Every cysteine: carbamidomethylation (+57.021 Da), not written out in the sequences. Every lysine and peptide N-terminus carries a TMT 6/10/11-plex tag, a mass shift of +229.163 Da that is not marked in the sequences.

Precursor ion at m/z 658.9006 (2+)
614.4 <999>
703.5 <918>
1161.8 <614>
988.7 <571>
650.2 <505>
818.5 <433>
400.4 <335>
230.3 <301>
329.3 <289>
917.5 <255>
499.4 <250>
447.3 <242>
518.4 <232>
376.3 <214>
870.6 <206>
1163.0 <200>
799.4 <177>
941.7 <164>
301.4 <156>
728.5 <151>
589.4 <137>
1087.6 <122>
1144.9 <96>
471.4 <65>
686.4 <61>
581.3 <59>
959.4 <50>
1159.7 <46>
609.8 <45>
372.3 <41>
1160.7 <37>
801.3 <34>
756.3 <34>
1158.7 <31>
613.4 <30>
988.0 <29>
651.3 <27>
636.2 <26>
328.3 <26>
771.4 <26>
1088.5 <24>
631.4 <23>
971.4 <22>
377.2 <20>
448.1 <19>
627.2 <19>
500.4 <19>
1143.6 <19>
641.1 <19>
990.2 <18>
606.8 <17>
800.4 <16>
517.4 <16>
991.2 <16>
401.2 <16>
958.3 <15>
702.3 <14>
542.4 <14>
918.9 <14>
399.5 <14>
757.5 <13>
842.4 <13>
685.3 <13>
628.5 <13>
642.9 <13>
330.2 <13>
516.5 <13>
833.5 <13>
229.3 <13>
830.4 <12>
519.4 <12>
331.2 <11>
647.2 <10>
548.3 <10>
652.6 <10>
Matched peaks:
376.3: y1 +K
447.3: y2 +A
518.4: y3 +A
589.4: y4 +A
703.5: y5 +N
818.5: y6 +D
917.5: y7 +V
988.7: y8 +A
329.3: b1 +V
400.4: b2 +A
499.4: b3 +V
614.4: b4 +D
728.5: b5 +N
799.4: b6 +A
870.6: b7 +A
941.7: b8 +A
686.4: y5-NH3
301.4: a1
372.3: a2
471.4: a3
650.2: precursor-H2O²⁺
377.2: y1 M+1
401.2: b2 M+1
519.4: y3 M+1
800.4: b6 M+1
Best hit: VAVDNAAAK, probability 99%
Modified residues: only the fixed ones | Chemical formula: C52[13C]8H103N13[15N]2O17 | Calculated monoisotopic mass: 1315.7865 Da | Precursor mass error: +0.1 ppm | Intensity explained: 74% | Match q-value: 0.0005 | Protein match: CCT-beta (PAPYR_4665, A0ABQ8UPV6) | Position in protein: 68-76

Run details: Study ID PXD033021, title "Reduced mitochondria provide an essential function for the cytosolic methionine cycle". Sample origin: Paratrimastix pyriformis. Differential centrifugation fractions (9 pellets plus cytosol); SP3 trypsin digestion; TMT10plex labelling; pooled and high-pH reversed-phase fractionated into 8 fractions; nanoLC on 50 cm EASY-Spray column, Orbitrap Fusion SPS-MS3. The protein sample was treated with trypsin for digestion. For these measurements the instrument was Orbitrap Fusion and fragmentation was done by CID. Fragment masses are of low resolution, good to about 0.5 m/z.